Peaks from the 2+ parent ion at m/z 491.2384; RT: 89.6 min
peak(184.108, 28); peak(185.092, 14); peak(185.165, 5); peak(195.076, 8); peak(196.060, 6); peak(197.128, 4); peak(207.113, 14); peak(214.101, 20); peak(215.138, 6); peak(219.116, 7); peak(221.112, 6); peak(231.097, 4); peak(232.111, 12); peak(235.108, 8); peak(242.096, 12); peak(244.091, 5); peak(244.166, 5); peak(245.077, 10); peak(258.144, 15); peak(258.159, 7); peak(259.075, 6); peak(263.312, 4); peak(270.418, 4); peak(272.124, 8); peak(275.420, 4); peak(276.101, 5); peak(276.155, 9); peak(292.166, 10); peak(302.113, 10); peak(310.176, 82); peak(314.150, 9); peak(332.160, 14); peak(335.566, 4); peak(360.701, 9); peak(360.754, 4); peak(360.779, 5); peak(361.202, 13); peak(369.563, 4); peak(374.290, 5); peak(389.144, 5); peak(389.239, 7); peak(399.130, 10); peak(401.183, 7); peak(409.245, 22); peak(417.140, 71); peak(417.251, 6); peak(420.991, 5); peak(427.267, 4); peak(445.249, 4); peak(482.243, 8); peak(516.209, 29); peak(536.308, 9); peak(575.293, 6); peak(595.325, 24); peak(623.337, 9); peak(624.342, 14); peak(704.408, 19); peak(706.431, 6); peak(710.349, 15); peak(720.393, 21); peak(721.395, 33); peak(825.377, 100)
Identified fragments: 310.176 y2 +YK, 409.245 y3 +V, 595.325 y4 +W, 710.349 y5 +D, 825.377 y6 +D, 272.124 b3 +GVD, 292.166 y2-H2O, 401.183 internal-DWV, 417.140 internal-DDW, 516.209 internal-VDDW
Candidates, best first: {"GVDDWVYK": "99%"}
Modified residues: none | Elemental formula: C46H64N10O14 | Theoretical neutral mass: 980.4603 Da | Precursor error: +1.9 ppm | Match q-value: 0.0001 | Measured neutral mass: 980.462 Da
Probable second peptide in the scan: QMPSFIEK [z=2] - 276.155 y2, 389.239 y3, 536.308 y4, 623.337 y5, 720.393 y6

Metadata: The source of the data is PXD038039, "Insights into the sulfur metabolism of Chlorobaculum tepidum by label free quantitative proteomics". The specimen is from Chlorobaculum tepidum TLS. Recorded for this sample: material: whole cell lysate; time: 40 hours post incubation. Proteins were cut into peptides with trypsin. Tandem mass spectra were obtained by HCD.